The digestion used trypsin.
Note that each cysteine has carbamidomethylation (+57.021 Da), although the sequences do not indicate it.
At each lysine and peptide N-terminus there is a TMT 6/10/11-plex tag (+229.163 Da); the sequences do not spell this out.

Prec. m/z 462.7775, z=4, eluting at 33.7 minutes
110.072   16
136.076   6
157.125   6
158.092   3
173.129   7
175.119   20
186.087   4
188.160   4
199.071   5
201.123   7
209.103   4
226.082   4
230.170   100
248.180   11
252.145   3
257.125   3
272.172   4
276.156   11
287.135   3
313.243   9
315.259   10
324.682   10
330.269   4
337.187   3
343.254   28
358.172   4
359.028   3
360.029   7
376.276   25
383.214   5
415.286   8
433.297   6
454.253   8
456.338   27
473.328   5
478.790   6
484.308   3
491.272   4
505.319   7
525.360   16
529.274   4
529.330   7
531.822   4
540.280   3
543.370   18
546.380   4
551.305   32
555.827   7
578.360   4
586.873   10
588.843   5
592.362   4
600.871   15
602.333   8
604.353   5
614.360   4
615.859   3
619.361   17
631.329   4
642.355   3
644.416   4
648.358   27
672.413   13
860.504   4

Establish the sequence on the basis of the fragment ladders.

Precursor at m/z 462.7775 and 4+, hence neutral mass 1847.081 Da.

Beginning at water plus a proton (19.018), read the y ions from the C-terminus:
y1 175.119: +156.101 = R
y3 383.214: +208.095 = possibly A + H (order not shown)
y4 454.253: +71.039 = A
y5 551.305: +97.052 = P
y6 648.358: +97.053 = P
Delta mass, final y ion to intact peptide (MH+): 1199.73 = a gap, not read here

b series | from N-terminus | start H+ (1.007):
b1 343.254: +342.247 = L/I with the terminal +229.16
b2 456.338: +113.084 = L/I
b3 543.370: +87.032 = S
b4 672.413: +129.043 = E

Joining the ladders at b 672.413 and y 648.358: 528.32 = a gap, not read here

From these steps alone: LLSE[528.32]PPA[208.095]R. Any L could be I.

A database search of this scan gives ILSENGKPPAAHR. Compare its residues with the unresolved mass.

The gap of 528.32 is NGK(tmt), calculated 528.322.
The gap of 208.095 is AH, calculated 208.096.
Calculated mass 1847.078 Da; observed 1847.081 Da.

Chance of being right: 99%
Labelled peaks: 110.072 H immonium | 158.092 y1-NH3+ | 173.129 int LS-CO | 175.119 y1+ | 201.123 int LS | 209.103 int AH | 230.170 cleaved tag | 276.156 y5++ | 315.259 a1+ | 324.682 y6++ | 337.187 int PPAA | 343.254 b1+ | 383.214 y3+ | 415.286 int GK | 454.253 y4+ | 456.338 b2+ | 525.360 b3-H2O+ | 529.330 int NGK | 531.822 y8++ | 543.370 b3+ | 551.305 y5+ | 588.843 y9++ | 592.362 b7-NH3++ | 600.871 b7++ | 631.329 y6-NH3+ | 644.416 a4+ | 648.358 y6+ | 672.413 b4+